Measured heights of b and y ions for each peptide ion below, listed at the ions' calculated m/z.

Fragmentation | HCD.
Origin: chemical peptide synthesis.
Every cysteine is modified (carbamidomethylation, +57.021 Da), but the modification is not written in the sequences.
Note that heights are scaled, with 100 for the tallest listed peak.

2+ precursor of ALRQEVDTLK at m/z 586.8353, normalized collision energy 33
147.113 [80] = y1
185.128 [4] = b2
260.197 [24] = y2
299.669 [2] = b5++
341.230 [7] = b3
361.245 [24] = y3
406.717 [9] = b7++
457.241 [10] = b8++
476.271 [6] = y4
575.340 [4] = y5
598.331 [20] = b5
697.399 [19] = b6
812.426 [100] = b7
832.441 [3] = y7
913.474 [72] = b8
1026.558 [44] = b9

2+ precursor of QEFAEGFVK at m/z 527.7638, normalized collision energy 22
147.113 [25] = y1
246.181 [14] = y2
258.108 [39] = b2
325.679 [4] = y6++
399.213 [68] = y7++
405.177 [7] = b3
450.271 [89] = y4
579.314 [75] = y5
650.351 [79] = y6
797.419 [100] = y7
926.462 [11] = y8

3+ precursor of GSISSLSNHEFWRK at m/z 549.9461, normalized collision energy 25
145.061 [4] = b2
147.113 [4] = y1
258.145 [3] = b3
345.177 [3] = b4
508.757 [1] = y7++
552.273 [7] = y8++
608.815 [7] = y9++
636.362 [2] = y4
652.331 [31] = y10++
695.847 [100] = y11++
752.389 [16] = y12++
765.404 [1] = y5

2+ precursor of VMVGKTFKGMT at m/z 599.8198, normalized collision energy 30
120.066 [13] = y1
231.116 [100] = b2
251.106 [7] = y2
330.185 [12] = b3
387.206 [3] = b4
406.720 [2] = y7++
435.231 [14] = y8++
436.222 [12] = y4
474.770 [7] = b9++
484.765 [58] = y9++
515.301 [5] = b5
540.291 [17] = b10++
550.286 [42] = y10++
583.291 [14] = y5
616.349 [4] = b6
684.339 [29] = y6
763.417 [4] = b7
812.433 [11] = y7
869.455 [63] = y8
891.512 [6] = b8
948.534 [6] = b9
968.523 [62] = y9
1079.574 [4] = b10
1099.564 [8] = y10

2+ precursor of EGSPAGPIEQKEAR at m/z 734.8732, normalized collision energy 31
175.119 [4] = y1
187.071 [3] = b2
246.156 [14] = y2
274.103 [5] = b3
375.199 [5] = y3
442.193 [3] = b5
485.769 [8] = y8++
499.215 [3] = b6
503.294 [4] = y4
514.280 [27] = y9++
549.799 [7] = y10++
598.325 [100] = y11++
631.352 [9] = y5
641.841 [16] = y12++
670.352 [7] = y13++
709.352 [1] = b8
760.395 [12] = y6
873.479 [3] = y7
970.532 [30] = y8
1027.553 [33] = y9
1098.590 [11] = y10
1195.643 [10] = y11
1223.590 [2] = b12

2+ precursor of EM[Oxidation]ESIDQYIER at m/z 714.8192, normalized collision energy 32
175.119 [30] = y1
277.085 [28] = b2
304.162 [32] = y2
406.128 [6] = b3
417.246 [28] = y3
493.160 [3] = b4
580.309 [34] = y4
708.367 [52] = y5
823.394 [100] = y6
936.479 [34] = y7
1023.511 [45] = y8
1152.553 [45] = y9

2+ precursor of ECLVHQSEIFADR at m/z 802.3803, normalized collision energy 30
175.119 [27] = y1
290.081 [36] = b2
290.146 [4] = y2
361.183 [8] = y3
403.165 [39] = b3
502.233 [8] = b4
508.251 [15] = y4
551.767 [65] = y9++
601.302 [12] = y10++
621.336 [12] = y5
639.292 [13] = b5
657.844 [8] = y11++
737.859 [13] = y12++
750.378 [9] = y6
767.350 [11] = b6
837.410 [56] = y7
854.383 [3] = b7
965.469 [65] = y8
983.425 [5] = b8
1096.509 [5] = b9
1102.528 [100] = y9
1201.596 [23] = y10
1243.578 [3] = b10
1314.680 [8] = y11
1429.642 [3] = b12

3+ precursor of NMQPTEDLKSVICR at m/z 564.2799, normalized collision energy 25
246.091 [9] = b2
374.149 [11] = b3
438.260 [4] = y7++
448.234 [2] = y3
495.774 [1] = y8++
560.295 [2] = y9++
610.819 [3] = y10++
634.334 [4] = y5
659.345 [100] = y11++
723.375 [17] = y12++
788.895 [1] = y13++
875.513 [1] = y7

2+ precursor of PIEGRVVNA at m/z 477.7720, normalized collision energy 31
204.098 [5] = y2
211.144 [13] = b2
277.158 [1] = b5++
326.692 [2] = b6++
340.187 [2] = b3
376.227 [2] = b7++
433.248 [3] = b8++
553.309 [3] = b5
558.336 [2] = y5
615.357 [22] = y6
652.378 [3] = b6
744.400 [100] = y7
751.446 [6] = b7
857.484 [49] = y8
865.489 [2] = b8

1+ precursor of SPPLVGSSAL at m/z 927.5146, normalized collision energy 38
132.102 [1] = y1
185.092 [65] = b2
203.139 [3] = y2
282.145 [100] = b3
290.171 [1] = y3
395.229 [67] = b4
494.297 [19] = b5
551.319 [8] = b6
638.351 [3] = b7
743.430 [3] = y8
840.483 [8] = y9

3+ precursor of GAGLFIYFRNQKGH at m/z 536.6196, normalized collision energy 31
129.066 [14] = b2
156.077 [45] = y1
186.087 [19] = b3
213.098 [18] = y2
299.171 [6] = b4
341.193 [4] = y3
443.736 [6] = y7++
446.240 [1] = b5
525.267 [35] = y8++
559.324 [2] = b6
581.809 [41] = y9++
583.295 [3] = y5
634.333 [1] = b11++
655.344 [100] = y10++
711.886 [11] = y11++
722.387 [2] = b7
740.396 [56] = y12++
886.464 [5] = y7
1049.528 [7] = y8
1139.600 [2] = b10
1162.612 [1] = y9

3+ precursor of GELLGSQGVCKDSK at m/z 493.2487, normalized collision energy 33
147.113 [16] = y1
187.071 [64] = b2
234.145 [56] = y2
300.155 [33] = b3
349.172 [9] = y3
368.687 [2] = y6++
397.197 [3] = y7++
413.239 [2] = b4
461.227 [7] = y8++
477.267 [7] = y4
504.743 [18] = y9++
533.253 [100] = y10++
589.795 [68] = y11++
637.297 [28] = y5
646.337 [30] = y12++
710.859 [1] = y13++
736.366 [10] = y6
793.387 [46] = y7
921.446 [5] = y8
1008.478 [4] = y9
1065.499 [21] = y10
1178.583 [2] = y11

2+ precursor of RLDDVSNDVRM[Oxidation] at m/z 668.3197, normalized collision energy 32
166.053 [8] = y1
385.219 [20] = b3
421.223 [48] = y3
458.212 [25] = b8++
500.246 [35] = b4
585.797 [12] = b10++
599.315 [5] = b5
800.390 [2] = b7
836.393 [10] = y7
915.417 [100] = b8
951.420 [5] = y8
1014.485 [8] = b9